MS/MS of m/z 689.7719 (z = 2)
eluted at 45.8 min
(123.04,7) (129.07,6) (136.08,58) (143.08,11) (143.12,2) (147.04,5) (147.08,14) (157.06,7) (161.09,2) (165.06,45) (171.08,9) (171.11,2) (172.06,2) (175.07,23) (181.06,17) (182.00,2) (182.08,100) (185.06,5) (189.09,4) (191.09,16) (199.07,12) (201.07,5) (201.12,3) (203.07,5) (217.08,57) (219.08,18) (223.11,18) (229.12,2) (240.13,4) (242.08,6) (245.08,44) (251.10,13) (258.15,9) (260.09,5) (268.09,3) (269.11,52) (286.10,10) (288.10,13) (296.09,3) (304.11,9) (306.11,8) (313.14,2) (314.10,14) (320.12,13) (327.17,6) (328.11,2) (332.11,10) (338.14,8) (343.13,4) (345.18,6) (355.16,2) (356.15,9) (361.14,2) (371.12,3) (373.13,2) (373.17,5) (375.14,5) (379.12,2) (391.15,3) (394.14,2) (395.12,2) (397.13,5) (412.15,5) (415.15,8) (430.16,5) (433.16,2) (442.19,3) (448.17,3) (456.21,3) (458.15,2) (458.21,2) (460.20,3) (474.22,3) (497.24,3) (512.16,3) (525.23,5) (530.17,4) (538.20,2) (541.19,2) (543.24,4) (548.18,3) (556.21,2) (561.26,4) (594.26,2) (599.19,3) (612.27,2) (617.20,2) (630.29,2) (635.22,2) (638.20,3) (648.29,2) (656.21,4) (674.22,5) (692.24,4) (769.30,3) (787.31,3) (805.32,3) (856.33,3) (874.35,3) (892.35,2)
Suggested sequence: DESTDSGLSMSSY
How sure: very strong
Other contenders: none
Theoretical neutral mass: 1377.5242 Da
Bond coverage: 11 of 12
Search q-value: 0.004
Neutral mass: 1377.529 Da
Residues whose order the peaks leave open: D1-E2
Annotation: 136.08 -> imm(Y) | 143.12 -> internal GL-CO | 147.08 -> internal SS-CO | 157.06 -> internal SS-H2O | 161.09 -> internal ST-CO | 171.08 -> internal ST-H2O | 171.11 -> internal GL | 175.07 -> internal SS | 182.08 -> y1 | 185.06 -> internal DS-H2O | 189.09 -> internal ST | 191.09 -> internal SM-CO | 201.07 -> internal SM-H2O | 201.12 -> internal LS | 203.07 -> internal DS | 217.08 -> a2 | 219.08 -> internal SM | 240.13 -> internal SGL-H2O | 242.08 -> internal DSG-H2O | 245.08 -> b2 | 251.10 -> y2-H2O | 258.15 -> internal SGL | 260.09 -> internal DSG | 269.11 -> y2 | 288.10 -> internal SMS-H2O | 304.11 -> a3 | 306.11 -> internal SMS | 314.10 -> b3-H2O | 332.11 -> b3 | 338.14 -> y3-H2O | 345.18 -> internal SGLS | 356.15 -> y3 | 361.14 -> internal TDSG | 373.17 -> internal DSGL | 391.15 -> internal STDS | 415.15 -> b4-H2O | 433.16 -> b4 | 530.17 -> b5-H2O | 548.18 -> b5 | 556.21 -> y5-H2O | 617.20 -> b6-H2O | 635.22 -> b6 | 674.22 -> b7-H2O | 692.24 -> b7 | 787.31 -> b8-H2O | 805.32 -> b8 | 874.35 -> b9-H2O | 892.35 -> b9

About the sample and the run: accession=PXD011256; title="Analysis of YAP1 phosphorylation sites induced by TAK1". The sample comes from Homo sapiens. The study maps YAP residues phosphorylated by the kinase TAK1. Flag-tagged YAP was immunoprecipitated from HEK293T cells co-transfected with HA-tagged wild-type TAK1 or a kinase-dead TAK1 mutant, and its phosphorylation sites were compared by LC-MS/MS. Recorded for this sample: strain: HEK293T; material: cells; genotype: Flag-YAP with HA-TAK1 overexpression; extract: anti-Flag immunoprecipitate (YAP). The peptides result from digestion with trypsin. Acquisition details: instrument LTQ Orbitrap Elite, fragmentation HCD.